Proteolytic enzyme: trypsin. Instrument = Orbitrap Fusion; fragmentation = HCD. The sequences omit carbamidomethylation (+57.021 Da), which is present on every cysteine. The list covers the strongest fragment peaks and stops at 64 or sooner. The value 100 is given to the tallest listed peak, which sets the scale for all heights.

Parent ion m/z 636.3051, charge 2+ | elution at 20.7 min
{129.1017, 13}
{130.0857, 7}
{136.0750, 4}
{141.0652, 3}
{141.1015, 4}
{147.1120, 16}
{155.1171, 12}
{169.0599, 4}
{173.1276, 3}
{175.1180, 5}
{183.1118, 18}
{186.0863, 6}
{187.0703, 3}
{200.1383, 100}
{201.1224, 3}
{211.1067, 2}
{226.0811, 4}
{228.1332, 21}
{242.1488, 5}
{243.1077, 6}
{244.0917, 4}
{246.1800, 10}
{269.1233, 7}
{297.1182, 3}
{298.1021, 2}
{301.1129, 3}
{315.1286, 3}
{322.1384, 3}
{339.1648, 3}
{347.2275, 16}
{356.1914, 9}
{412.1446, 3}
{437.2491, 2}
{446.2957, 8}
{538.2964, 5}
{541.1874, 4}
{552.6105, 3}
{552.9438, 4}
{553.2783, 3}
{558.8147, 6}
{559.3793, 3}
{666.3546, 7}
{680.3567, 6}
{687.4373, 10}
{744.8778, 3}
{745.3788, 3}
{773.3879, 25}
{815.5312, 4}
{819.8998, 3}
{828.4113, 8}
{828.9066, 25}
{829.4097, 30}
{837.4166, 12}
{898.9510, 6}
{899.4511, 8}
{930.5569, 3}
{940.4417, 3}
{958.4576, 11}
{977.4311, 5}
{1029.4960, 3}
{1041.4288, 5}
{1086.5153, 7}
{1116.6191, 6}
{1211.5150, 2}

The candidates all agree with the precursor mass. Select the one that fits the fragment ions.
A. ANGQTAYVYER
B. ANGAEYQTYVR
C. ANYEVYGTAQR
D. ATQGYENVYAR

Option B, ANGAEYQTYVR.

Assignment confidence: near certain, 99%
Peak annotations:
136.0750  imm. Y
169.0599  b2-NH3+
175.1180  y1+
186.0863  b2+
226.0811  b3-NH3+
243.1077  b3+
297.1182  b4-NH3+
437.2491  y3+
538.2964  y4+
666.3546  y5+
829.4097  y6+
940.4417  y7-H2O+
958.4576  y7+
1029.4960  y8+
1086.5153  y9+